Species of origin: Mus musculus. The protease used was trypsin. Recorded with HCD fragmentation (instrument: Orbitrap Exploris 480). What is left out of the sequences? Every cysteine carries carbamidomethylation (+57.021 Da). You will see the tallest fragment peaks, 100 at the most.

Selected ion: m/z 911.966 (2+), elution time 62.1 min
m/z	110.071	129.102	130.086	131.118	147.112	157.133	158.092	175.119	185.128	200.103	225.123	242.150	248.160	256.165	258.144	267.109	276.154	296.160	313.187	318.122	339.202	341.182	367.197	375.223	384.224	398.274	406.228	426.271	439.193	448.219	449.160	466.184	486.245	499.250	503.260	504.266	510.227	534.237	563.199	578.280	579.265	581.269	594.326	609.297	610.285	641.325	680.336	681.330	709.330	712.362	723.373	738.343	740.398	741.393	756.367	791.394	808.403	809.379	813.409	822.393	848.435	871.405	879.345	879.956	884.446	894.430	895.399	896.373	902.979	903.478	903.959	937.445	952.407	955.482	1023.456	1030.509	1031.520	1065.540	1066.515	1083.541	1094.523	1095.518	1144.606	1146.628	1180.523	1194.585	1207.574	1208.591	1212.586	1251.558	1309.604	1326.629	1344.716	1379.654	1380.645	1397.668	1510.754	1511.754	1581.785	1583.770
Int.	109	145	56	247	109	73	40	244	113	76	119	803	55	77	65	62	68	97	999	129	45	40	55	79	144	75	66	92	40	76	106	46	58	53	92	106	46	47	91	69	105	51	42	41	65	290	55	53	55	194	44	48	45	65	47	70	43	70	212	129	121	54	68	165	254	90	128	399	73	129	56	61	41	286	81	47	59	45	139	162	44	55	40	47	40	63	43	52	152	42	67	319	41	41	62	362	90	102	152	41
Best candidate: LQALANEQAATAHEVEK
Confidence in the match: very high
Elemental formula: C77H127N23O28 | Monoisotopic mass: 1821.9221 Da | From protein: Kinectin 1 (Ktn1, F8VQC7) | Order not shown by the fragments: L1-Q2
Fragment ions:
110.071,H immonium
129.102,y1-H2O
130.086,y1-NH3
147.112,y1
157.133,int AL-CO
185.128,int AL
200.103,int QA
225.123,b2-NH3
242.150,b2
256.165,int ALA
258.144,y2-H2O
267.109,int HE
276.154,y2
296.160,b3-NH3
313.187,b3
375.223,y3
384.224,int QALA
398.274,a4
426.271,b4
439.193,int TAHE
504.266,y4
594.326,b6-NH3
641.325,y5
712.362,y6
723.373,b7-NH3
740.398,b7
791.394,y15(2+)
813.409,y7
884.446,y8
955.482,y9
1065.540,y10-H2O
1066.515,y10-NH3
1083.541,y10
1194.585,y11-H2O
1212.586,y11
1309.604,y12-NH3
1326.629,y12
1379.654,y13-H2O
1380.645,y13-NH3
1397.668,y13
1510.754,y14
1511.754,y14 iso1
1581.785,y15